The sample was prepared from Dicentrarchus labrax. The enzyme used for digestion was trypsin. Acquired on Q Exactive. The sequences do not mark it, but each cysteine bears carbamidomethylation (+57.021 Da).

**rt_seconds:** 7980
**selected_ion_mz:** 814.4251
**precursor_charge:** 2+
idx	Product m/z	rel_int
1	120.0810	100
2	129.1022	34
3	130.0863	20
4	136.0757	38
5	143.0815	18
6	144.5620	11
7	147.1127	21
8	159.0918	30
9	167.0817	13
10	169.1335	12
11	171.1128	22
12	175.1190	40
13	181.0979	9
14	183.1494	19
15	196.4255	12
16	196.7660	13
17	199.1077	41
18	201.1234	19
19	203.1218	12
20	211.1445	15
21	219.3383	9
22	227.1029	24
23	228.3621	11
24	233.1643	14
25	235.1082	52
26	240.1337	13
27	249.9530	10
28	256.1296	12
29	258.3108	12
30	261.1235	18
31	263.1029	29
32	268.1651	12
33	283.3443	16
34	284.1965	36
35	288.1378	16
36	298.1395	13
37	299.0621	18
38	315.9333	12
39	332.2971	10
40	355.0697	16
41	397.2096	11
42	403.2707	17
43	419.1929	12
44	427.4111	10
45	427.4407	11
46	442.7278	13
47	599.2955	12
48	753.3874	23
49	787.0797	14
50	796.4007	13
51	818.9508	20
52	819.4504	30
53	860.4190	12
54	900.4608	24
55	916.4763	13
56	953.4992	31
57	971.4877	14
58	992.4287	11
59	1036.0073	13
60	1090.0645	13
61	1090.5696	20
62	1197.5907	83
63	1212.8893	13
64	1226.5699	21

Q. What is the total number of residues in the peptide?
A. The peptide has 14 residues.

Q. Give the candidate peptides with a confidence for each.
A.
1. LGLFPEAFSSIQYR | firm

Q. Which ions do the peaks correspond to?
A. Imm-F at 120.0810, Imm-Y at 136.0757, b2 at 171.1128, y1 at 175.1190, b3 at 284.1965, internal PEA at 298.1395, y10++ at 599.2955, y6 at 753.3874, y7 at 900.4608, y8 at 971.4877, y10 at 1197.5907

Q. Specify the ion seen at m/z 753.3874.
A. m/z 753.3874 is y6: the last 6 residues (SSIQYR), charge 1+.